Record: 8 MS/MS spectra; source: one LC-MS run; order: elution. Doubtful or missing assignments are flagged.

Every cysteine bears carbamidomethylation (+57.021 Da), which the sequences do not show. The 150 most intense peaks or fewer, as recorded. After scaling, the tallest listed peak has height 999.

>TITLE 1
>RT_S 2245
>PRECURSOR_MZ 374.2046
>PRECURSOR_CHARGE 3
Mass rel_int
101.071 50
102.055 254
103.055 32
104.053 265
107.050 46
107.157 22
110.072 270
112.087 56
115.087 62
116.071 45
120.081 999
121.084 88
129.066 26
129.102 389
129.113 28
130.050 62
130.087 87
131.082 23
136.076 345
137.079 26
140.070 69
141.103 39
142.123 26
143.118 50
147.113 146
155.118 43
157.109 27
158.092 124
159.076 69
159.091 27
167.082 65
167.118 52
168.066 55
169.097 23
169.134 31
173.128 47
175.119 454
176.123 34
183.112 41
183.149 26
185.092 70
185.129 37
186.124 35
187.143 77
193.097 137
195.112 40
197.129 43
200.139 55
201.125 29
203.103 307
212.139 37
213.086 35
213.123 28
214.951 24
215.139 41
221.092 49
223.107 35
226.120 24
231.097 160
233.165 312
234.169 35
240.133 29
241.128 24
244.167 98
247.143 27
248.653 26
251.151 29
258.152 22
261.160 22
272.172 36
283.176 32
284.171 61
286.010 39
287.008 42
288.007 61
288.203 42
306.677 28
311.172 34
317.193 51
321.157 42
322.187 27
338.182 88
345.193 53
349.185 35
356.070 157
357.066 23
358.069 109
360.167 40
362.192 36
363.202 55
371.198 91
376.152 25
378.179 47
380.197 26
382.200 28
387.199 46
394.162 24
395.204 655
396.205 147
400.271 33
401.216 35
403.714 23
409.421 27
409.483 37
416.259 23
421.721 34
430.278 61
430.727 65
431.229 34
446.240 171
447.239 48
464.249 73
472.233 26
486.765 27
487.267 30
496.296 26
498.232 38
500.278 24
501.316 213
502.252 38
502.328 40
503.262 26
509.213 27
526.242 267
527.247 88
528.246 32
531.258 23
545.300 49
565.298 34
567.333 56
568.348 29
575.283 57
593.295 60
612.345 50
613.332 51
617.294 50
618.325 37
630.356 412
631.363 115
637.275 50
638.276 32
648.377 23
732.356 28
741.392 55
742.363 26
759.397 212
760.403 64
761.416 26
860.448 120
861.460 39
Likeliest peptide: none found

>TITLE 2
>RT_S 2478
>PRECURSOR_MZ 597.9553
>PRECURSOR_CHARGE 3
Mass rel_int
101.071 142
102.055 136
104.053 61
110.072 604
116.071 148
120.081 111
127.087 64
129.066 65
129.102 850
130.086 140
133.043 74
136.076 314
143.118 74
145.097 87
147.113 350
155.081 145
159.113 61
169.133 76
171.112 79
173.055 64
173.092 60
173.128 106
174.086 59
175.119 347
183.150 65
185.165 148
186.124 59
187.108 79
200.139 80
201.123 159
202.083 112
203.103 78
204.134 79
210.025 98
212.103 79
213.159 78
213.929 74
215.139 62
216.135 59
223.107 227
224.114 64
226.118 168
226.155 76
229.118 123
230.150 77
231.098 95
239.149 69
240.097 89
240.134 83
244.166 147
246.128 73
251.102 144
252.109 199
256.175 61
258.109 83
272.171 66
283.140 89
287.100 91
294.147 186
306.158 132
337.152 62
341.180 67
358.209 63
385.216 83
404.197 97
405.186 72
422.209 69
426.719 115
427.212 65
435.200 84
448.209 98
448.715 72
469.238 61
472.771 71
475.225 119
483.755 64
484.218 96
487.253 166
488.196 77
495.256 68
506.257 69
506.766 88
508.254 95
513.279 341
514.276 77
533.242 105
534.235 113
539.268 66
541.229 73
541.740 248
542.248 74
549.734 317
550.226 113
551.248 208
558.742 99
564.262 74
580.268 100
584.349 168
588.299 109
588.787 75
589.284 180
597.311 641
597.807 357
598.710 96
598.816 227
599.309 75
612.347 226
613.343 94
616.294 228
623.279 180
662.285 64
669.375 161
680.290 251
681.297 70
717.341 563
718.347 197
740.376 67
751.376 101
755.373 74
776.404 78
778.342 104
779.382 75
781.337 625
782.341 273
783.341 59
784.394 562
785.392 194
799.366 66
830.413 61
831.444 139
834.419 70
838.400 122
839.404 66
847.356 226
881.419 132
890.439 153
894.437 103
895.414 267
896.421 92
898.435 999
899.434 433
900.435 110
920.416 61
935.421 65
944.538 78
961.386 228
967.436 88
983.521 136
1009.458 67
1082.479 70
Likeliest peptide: VREQVGDNITEQ(deam)QM(ox)K
Certainty: 80%
Close rivals: VREQVGDNITEQQ(deam)M(ox)K, probability 15%
These differ only in where the modification sits.
Identified fragments (top candidate): imm Q = 101.071, imm E = 102.055, imm M = 104.053, b2-NH3++ = 120.081, y1-H2O+ = 129.102, y1-NH3+ = 130.086, y1+ = 147.113, y2-CH4SO+ = 230.150, b2-NH3+ = 239.149, b2+ = 256.175, int GDN = 287.100, y2+ = 294.147, y3-CH4SO+ = 358.209, b3+ = 385.216, y3-H2O+ = 404.197, y3-NH3+ = 405.186, y3+ = 422.209, y4-CH4SO+ = 487.253, int TEQ(deam)Q = 488.196, b9++ = 506.257, b4+ = 513.279, y4-H2O+ = 533.242, y4+ = 551.248, a5+ = 584.349, b5+ = 612.347, y5-CH4SO+ = 616.294, y5-H2O+ = 662.285, b6+ = 669.375, y5+ = 680.290, y5+ isotope = 681.297, y6-CH4SO+ = 717.341, y6-CH4SO+ isotope = 718.347, y6+ = 781.337, y6+ isotope = 782.341, y6+ 2nd isotope = 783.341, b7+ = 784.394, b7+ isotope = 785.392, b8-NH3+ = 881.419, b8+ = 898.435, b8+ isotope = 899.434, b8+ 2nd isotope = 900.435

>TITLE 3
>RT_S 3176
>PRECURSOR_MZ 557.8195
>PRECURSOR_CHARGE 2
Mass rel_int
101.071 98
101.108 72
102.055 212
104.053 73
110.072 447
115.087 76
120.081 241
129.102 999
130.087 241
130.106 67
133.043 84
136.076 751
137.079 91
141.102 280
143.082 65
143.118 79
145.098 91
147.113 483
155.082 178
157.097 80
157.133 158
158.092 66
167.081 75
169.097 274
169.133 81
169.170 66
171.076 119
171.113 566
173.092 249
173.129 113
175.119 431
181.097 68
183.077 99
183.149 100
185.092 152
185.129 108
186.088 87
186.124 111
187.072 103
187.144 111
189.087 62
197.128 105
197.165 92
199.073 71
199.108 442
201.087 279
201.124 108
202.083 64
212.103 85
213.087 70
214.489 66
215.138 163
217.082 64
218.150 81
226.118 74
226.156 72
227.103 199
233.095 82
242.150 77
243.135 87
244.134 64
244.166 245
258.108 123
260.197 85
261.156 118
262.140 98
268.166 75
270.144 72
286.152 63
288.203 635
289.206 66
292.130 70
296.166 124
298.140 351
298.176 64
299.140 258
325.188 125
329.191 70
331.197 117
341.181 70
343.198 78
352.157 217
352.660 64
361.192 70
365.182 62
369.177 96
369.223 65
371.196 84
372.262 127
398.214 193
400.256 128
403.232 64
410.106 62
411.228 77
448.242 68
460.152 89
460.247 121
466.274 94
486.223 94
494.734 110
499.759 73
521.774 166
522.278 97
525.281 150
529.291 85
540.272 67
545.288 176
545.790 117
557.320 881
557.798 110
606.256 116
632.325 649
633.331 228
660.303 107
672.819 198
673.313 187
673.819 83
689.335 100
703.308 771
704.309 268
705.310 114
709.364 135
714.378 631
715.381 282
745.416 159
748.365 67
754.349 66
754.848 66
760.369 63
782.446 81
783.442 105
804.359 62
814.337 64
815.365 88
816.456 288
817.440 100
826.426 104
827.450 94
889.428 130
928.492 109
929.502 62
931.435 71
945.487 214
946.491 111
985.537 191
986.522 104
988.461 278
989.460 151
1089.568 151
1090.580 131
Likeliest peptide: KGTIPVDDLR with an M+1 precursor
Certainty: 99%
Formula: C48H84N14O16
Identified fragments: a1+ = 101.108, y1-NH3+ = 158.092, b2-NH3+ = 169.097, y1+ = 175.119, b2+ = 186.124, b3-NH3+ = 270.144, y2+ = 288.203, y2+ isotope = 289.206, a4+ = 372.262, b4+ = 400.256, y3+ = 403.232, p++ = 557.320, y6+ = 714.378, y6+ isotope = 715.381, b8+ = 826.426, y9+ = 985.537

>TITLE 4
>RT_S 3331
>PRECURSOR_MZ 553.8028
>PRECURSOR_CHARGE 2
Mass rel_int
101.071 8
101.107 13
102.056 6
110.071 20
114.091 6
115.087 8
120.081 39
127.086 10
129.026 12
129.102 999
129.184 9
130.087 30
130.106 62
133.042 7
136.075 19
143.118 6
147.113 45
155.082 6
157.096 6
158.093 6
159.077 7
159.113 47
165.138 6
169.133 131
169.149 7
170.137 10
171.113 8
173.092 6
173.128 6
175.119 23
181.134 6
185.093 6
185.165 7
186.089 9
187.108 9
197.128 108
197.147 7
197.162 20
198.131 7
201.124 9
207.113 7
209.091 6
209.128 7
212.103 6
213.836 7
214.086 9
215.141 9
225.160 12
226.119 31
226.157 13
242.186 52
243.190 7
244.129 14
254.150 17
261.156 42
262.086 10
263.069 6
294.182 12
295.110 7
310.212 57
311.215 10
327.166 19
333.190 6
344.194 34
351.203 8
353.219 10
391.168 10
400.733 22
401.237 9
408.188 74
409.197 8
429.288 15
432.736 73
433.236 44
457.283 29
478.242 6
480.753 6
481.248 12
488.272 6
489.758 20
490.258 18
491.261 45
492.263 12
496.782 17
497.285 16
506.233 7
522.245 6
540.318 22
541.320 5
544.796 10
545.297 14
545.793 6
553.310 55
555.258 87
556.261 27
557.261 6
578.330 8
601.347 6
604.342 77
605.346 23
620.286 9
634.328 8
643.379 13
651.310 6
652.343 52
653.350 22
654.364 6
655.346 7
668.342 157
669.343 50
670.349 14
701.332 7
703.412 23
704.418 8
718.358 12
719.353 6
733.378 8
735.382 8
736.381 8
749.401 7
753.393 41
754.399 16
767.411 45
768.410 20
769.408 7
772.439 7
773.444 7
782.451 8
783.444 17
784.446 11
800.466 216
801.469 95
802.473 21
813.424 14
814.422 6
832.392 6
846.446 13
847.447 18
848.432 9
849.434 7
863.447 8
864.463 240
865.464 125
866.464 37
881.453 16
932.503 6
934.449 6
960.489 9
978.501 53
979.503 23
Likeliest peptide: KPQTPFGGFK
Certainty: 90%
Formula: C53H79N13O13
Precursor error: -0.9 ppm
Cleavage: one end was not made by the enzyme
Identified fragments: imm Q = 101.071, a1+ = 101.107, imm F = 120.081, y1-H2O+ = 129.102, y1-NH3+ = 130.087, y1-H2O+ isotope = 130.106, y1+ = 147.113, b2-NH3+ = 209.128, b2+ = 226.157, y2+ = 294.182, y3-H2O+ = 333.190, y3+ = 351.203, b9++ = 480.753, y9-NH3++ = 481.248, y9++ = 489.758, y9++ isotope = 490.258, p-H2O++ = 544.796, p-NH3++ = 545.297, y6+ = 652.343, y6+ isotope = 653.350, y7-H2O+ = 735.382, y7+ = 753.393, y7+ isotope = 754.399, b8+ = 813.424, b8+ isotope = 814.422, y8-H2O+ = 863.447, y8+ = 881.453, a9+ = 932.503, b9+ = 960.489, y9+ = 978.501, y9+ isotope = 979.503

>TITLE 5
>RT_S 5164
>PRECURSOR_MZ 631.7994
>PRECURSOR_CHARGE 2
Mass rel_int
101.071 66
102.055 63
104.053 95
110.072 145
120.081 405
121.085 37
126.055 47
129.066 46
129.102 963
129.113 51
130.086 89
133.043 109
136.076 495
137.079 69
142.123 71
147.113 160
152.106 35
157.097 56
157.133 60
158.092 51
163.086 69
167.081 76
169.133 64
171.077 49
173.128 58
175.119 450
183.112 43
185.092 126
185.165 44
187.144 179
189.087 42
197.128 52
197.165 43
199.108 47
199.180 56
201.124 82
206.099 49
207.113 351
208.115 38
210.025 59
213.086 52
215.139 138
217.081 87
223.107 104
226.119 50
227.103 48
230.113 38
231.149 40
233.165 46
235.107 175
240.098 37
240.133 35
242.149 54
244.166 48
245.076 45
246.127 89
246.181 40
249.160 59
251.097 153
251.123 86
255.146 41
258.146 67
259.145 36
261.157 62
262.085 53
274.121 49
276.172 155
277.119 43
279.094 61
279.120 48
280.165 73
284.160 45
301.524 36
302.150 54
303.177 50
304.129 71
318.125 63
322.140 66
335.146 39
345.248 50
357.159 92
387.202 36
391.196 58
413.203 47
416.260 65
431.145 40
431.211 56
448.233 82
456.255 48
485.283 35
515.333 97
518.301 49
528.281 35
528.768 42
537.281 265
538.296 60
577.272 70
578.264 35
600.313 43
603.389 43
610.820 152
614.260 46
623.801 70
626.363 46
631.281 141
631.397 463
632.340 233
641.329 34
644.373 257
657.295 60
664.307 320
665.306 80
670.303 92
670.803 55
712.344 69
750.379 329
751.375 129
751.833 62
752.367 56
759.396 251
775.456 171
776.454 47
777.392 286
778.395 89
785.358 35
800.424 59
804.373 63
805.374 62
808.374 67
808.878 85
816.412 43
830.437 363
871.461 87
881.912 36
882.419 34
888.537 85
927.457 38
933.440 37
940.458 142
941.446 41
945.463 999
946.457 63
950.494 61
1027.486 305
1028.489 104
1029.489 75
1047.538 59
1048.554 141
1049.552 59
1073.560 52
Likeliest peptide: AYSYLSEICR with an M+1 precursor
Certainty: 99%
Formula: C55H84N14O18S
Identified fragments: imm E = 102.055, imm R = 129.113, imm C(cam) = 133.043, imm Y = 136.076, imm Y isotope = 137.079, y1-NH3+ = 158.092, y1+ = 175.119, a2+ = 207.113, a2+ isotope = 208.115, b2+ = 235.107, b3-H2O+ = 304.129, y2-NH3+ = 318.125, b3+ = 322.140, y2+ = 335.146, y3-NH3+ = 431.211, y3+ = 448.233, y4+ = 577.272, y5+ = 664.307, y5+ isotope = 665.306, y6+ = 777.392, y6+ isotope = 778.395, y7+ = 940.458, y8+ = 1027.486, y8+ isotope = 1028.489, y8+ 2nd isotope = 1029.489

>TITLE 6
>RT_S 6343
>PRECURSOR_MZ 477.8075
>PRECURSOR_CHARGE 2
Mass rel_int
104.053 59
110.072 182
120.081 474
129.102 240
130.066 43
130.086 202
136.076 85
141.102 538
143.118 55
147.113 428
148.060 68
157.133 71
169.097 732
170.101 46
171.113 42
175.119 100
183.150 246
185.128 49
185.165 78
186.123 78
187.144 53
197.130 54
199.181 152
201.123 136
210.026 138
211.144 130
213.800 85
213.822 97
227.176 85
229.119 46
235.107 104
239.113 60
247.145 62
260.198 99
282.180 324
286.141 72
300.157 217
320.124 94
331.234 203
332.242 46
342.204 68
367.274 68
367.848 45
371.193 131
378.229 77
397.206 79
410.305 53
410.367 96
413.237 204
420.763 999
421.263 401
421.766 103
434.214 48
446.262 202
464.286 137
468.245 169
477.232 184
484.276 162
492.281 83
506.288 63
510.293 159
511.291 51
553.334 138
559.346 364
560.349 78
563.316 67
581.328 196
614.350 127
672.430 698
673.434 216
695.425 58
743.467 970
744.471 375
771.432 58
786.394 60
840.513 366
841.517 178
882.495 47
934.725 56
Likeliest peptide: IPAILDAIK with an M+1 precursor
Certainty: 99%
Formula: C45H80N10O12
Identified fragments: y1-H2O+ = 129.102, y1-NH3+ = 130.086, int PA-CO = 141.102, y1+ = 147.113, int AI-CO = 157.133, int PA = 169.097, int PA isotope = 170.101, a2+ = 183.150, int AI = 185.128, int IL-CO = 199.181, int LD-CO = 201.123, b2+ = 211.144, int IL = 227.176, int LD = 229.119, y2+ = 260.198, b3+ = 282.180, int LDA = 300.157, y3+ = 331.234, int ILD = 342.204, int AILD = 413.237, y8++ = 420.763, y8++ isotope = 421.263, y8++ 2nd isotope = 421.766, y4+ = 446.262, int PAILD = 510.293, int PAILD isotope = 511.291, y5+ = 559.346, y5+ isotope = 560.349, int PAILDA = 581.328, y6+ = 672.430, y6+ isotope = 673.434, y7+ = 743.467, y7+ isotope = 744.471, y8+ = 840.513, y8+ isotope = 841.517

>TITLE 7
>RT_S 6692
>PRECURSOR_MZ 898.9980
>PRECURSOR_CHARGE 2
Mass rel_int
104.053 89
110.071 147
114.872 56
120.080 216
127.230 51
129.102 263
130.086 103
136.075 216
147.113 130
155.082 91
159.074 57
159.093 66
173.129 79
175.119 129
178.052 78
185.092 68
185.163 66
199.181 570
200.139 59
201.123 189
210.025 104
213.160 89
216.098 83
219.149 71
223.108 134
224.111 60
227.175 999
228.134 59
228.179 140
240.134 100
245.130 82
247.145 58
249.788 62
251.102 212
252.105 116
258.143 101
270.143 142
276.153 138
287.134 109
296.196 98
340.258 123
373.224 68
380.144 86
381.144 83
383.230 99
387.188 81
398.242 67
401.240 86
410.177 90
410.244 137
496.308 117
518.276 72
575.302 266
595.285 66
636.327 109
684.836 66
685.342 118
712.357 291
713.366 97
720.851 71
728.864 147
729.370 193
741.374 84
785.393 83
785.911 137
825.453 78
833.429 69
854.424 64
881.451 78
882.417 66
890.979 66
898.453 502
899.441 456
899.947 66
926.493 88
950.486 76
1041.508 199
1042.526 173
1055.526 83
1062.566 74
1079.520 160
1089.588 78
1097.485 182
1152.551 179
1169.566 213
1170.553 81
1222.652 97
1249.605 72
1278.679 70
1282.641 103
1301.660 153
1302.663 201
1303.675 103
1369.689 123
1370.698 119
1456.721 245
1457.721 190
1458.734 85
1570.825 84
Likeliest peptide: ILISSLQDTLHGIEEK with an M+1 precursor
Certainty: 99%
Formula: C79H134N20O27
Identified fragments: imm H = 110.071, y1-H2O+ = 129.102, y1-NH3+ = 130.086, y1+ = 147.113, int IS-CO = 173.129, a2+ = 199.181, int IS = 201.123, b2+ = 227.175, b2+ isotope = 228.179, y2-H2O+ = 258.143, y2+ = 276.153, b3+ = 340.258, y3-H2O+ = 387.188, int LISS = 401.240, b5-H2O+ = 496.308, y4+ = 518.276, y5+ = 575.302, y12++ = 685.342, y6+ = 712.357, y6+ isotope = 713.366, y13++ = 728.864, y13++ isotope = 729.370, y14++ = 785.393, y7+ = 825.453, y15-NH3++ = 833.429, y8+ = 926.493, y9+ = 1041.508, y10-NH3+ = 1152.551, y10+ = 1169.566, b12+ = 1278.679, y11+ = 1282.641, y12+ = 1369.689, y12+ isotope = 1370.698, y13+ = 1456.721, y13+ isotope = 1457.721, y13+ 2nd isotope = 1458.734

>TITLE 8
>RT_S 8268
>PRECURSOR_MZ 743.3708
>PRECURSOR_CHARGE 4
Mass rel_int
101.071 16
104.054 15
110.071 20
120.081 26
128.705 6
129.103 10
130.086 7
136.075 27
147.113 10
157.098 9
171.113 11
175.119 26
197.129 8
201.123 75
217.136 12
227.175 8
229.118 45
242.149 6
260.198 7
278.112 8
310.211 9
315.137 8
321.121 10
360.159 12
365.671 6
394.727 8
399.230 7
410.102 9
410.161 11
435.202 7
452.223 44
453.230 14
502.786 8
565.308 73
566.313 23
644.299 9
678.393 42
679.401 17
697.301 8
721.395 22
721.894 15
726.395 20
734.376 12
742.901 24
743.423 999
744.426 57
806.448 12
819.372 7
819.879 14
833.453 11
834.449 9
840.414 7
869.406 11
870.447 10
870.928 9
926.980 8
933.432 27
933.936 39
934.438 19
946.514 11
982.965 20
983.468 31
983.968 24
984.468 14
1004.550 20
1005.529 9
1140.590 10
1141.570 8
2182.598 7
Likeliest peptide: DLMLMSHLQDTIQHSDVPTQILYNR with an M+2 precursor
Certainty: 90%
Formula: C128H206N36O41S2
Identified fragments: imm Q = 101.071, imm M = 104.054, imm H = 110.071, imm Y = 136.075, y1+ = 175.119, int VP = 197.129, a2+ = 201.123, int IL = 227.175, b2+ = 229.118, int LQ = 242.149, int YN = 278.112, b3+ = 360.159, y3-NH3+ = 435.202, y3+ = 452.223, y3+ isotope = 453.230, y8++ = 502.786, y4+ = 565.308, y4+ isotope = 566.313, y5+ = 678.393, y5+ isotope = 679.401, y6+ = 806.448, y22+++ = 870.447, b16++ = 933.432, b16++ isotope = 933.936, b16++ 2nd isotope = 934.438, b17++ = 982.965, b17++ isotope = 983.468, b17++ 2nd isotope = 983.968, b17++ 3rd isotope = 984.468, y8+ = 1004.550

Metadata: The sample was sourced from Dreissena rostriformis bugensis. Sample conditions: material: digestive gland. The proteins had been digested by trypsin. The spectra were recorded on Q Exactive HF-X.